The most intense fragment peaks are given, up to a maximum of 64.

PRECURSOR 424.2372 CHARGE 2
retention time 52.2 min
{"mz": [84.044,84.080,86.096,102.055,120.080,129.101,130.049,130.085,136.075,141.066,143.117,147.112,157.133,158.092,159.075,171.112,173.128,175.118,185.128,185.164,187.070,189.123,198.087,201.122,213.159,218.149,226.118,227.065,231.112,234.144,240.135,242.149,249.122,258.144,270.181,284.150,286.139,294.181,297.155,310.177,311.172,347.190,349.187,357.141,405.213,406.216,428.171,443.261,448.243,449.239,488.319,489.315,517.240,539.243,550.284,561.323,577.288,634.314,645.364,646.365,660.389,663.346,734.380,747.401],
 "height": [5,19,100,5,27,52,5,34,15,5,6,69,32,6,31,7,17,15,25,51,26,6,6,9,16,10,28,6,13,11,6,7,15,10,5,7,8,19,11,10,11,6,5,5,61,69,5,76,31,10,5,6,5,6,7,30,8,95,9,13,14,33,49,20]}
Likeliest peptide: IAGYPQAK
Confidence: almost certain
Other contenders: none found
Calculated mass: 846.4600 Da | Mass error: -0.1 ppm | Explained intensity: 46% | Bonds covered: 6 of 7
Explained peaks: 86.096 [immonium L/I], 443.261 [y4], 147.112 [y1], 405.213 [b4], 129.101 [y1-H2O], 734.380 [y7], 130.085 [y1-NH3], 663.346 [y6], 157.133 [a2], 185.128 [b2], 84.080 [immonium K-NH3], 136.075 [immonium Y], 297.155 [PQA internal], 218.149 [y2], 201.122 [y2-NH3], 242.149 [b3], 84.044 [immonium Q-NH3]

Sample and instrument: Experimental condition: organism: Saccharomyces cerevisiae. Digest: trypsin. Fragmentation used: HCD.